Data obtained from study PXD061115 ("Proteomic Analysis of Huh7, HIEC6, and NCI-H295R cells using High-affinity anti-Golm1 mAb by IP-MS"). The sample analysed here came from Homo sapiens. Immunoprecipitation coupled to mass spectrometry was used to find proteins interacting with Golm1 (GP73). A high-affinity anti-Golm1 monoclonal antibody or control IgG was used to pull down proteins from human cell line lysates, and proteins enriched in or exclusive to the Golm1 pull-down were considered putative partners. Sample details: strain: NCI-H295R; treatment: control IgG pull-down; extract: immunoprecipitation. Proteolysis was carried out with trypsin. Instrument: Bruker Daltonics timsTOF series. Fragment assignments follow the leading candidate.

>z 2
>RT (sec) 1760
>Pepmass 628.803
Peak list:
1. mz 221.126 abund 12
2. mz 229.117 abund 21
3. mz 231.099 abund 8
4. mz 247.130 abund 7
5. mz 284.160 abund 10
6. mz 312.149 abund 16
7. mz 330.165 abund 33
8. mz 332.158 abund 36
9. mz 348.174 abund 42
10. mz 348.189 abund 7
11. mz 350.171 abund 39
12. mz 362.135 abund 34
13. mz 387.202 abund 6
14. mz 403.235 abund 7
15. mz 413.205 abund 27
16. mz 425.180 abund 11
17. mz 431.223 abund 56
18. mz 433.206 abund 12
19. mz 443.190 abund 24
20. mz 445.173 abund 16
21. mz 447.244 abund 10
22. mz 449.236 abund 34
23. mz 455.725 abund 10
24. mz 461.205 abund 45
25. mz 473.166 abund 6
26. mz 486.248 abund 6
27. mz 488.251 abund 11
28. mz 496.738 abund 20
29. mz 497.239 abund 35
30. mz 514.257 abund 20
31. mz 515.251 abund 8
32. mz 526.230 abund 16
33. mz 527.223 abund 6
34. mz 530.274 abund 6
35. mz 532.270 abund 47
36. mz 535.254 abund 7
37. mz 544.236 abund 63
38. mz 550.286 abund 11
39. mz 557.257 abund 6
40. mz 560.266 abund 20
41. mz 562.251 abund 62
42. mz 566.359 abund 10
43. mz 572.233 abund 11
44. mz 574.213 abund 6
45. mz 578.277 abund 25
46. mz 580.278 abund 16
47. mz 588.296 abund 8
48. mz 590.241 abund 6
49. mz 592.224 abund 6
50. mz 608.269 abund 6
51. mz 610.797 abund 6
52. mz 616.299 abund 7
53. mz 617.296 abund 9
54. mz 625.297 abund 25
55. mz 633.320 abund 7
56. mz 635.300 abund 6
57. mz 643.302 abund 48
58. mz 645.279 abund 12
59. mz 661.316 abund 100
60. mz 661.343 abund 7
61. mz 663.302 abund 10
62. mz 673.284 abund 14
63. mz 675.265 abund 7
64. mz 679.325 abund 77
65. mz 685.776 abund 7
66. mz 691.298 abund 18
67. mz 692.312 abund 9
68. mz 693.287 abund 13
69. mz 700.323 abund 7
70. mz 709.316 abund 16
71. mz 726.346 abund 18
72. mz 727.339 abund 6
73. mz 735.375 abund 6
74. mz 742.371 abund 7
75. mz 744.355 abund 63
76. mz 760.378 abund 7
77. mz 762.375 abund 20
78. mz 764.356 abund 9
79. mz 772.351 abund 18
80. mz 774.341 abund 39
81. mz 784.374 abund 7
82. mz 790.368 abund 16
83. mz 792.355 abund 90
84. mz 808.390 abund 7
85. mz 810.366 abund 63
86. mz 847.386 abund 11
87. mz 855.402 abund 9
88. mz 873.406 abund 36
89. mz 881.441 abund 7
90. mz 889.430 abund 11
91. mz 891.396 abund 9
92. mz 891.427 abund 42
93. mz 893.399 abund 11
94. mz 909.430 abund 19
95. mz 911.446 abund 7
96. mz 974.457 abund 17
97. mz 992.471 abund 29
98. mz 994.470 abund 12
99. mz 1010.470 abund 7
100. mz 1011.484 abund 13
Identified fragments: y2 +EV 247.130; y3 +T 348.174; y4 +V 447.244; y5 +M 578.277; y7 +TE 808.390; b3 +TFT 350.171; b4 +V 449.236; b5 +T 550.286; b6 +E 679.325; b7 +M 810.366; b8 +V 909.430; b9 +T 1010.470; y2-H2O 229.117; y3-H2O 330.165; y5-H2O 560.266; y7-H2O 790.368; y8-H2O 889.430; b3-H2O 332.158; b4-H2O 431.223; b5-H2O 532.270; b6-H2O 661.316; b7-H2O 792.355; b8-H2O 891.427; b9-H2O 992.471; a2 221.126; a8 881.441; internal-FTV 348.189; internal-TEM 362.135; internal-VTEM 461.205
Possible identities: {"TFTVTEMVTEV": "firm"}
Molecular formula: C55H89N11O20S; Matched intensity: 48%; Bond coverage: 7 of 10; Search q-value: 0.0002; From protein: Immunoglobulin G-binding protein G (spg, P06654); Position in protein: 347-357; Protein's organism: Streptococcus sp.; Stretches of unproven order: T1-T3, E10-V11